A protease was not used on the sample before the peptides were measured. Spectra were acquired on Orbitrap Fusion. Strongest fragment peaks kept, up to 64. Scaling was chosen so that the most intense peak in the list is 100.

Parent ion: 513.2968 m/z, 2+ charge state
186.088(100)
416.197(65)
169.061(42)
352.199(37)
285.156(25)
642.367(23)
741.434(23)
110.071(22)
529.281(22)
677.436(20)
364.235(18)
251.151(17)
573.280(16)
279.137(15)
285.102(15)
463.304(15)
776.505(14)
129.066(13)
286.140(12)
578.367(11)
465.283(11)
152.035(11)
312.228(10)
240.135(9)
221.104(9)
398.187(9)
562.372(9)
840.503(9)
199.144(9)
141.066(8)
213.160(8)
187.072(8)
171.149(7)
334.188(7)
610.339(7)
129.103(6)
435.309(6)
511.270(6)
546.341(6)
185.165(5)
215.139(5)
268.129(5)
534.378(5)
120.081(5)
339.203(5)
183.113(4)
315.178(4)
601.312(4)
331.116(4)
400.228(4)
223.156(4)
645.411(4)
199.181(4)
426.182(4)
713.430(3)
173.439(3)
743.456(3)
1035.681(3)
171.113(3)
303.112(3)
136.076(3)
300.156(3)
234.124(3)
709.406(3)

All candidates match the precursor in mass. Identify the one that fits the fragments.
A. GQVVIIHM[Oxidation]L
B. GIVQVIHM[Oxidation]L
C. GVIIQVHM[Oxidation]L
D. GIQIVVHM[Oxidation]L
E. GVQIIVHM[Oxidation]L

Choice A (GQVVIIHM[Oxidation]L). Matched b and y ions stand at 8 for A, 4 for B, 2 for C, 3 for D and 4 for E.

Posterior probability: 99%
Labelled peaks:
110.071  imm. H
169.061  b2-NH3
171.149  internal-VV-CO
185.165  internal-VI-CO
186.088  b2
199.144  internal-VV
213.160  internal-VI
215.139  y2-CH4SO
223.156  internal-IH-CO
251.151  internal-IH
268.129  b3-NH3
279.137  y2
285.102  internal-HM[Oxidation]
285.156  b3
312.228  internal-VVI
352.199  y3-CH4SO
364.235  internal-IIH
398.187  y3-H2O
416.197  y3
463.304  internal-VIIH
465.283  y4-CH4SO
511.270  y4-H2O
529.281  y4
578.367  y5-CH4SO
642.367  y5
677.436  y6-CH4SO
741.434  y6
776.505  y7-CH4SO
840.503  y7